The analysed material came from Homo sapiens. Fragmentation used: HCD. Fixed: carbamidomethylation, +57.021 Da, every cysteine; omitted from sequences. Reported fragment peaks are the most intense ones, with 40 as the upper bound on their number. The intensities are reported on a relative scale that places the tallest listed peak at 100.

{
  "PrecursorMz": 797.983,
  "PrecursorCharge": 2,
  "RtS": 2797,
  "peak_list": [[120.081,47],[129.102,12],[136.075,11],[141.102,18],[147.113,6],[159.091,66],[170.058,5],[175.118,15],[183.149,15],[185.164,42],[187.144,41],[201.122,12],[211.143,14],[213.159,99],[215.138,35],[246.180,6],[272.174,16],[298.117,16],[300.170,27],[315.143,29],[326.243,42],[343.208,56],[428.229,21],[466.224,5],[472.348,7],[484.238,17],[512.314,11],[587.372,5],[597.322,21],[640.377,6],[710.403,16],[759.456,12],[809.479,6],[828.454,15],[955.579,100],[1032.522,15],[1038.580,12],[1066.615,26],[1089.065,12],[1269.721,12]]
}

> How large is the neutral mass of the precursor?
The calculation (m/z − 1.00728) × 2 returns 1593.951 Da.

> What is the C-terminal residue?
K, that is, lysine.

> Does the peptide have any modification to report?
No modifications to list.

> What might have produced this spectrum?
- IVLWQPVTADLIVK (0.99)

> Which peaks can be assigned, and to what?
| m/z | ion |
|---|---|
| 147.113 | y1 |
| 246.180 | y2 |
| 472.348 | y4 |
| 587.372 | y5 |
| 759.456 | y7 |
| 955.579 | y9 |
| 1269.721 | y11 |
| 213.159 | b2 |
| 326.243 | b3 |
| 512.314 | b4 |
| 640.377 | b5 |
| 129.102 | y1-H2O |
| 1066.615 | y10-NH3 |
| 185.164 | a2 |
| 201.122 | VT internal |
| 272.174 | LW-CO internal |
| 300.170 | LW internal |
| 315.143 | WQ internal |
| 428.229 | LWQ internal |
| 484.238 | PVTAD internal |
| 597.322 | PVTADL internal |
| 159.091 | W immonium |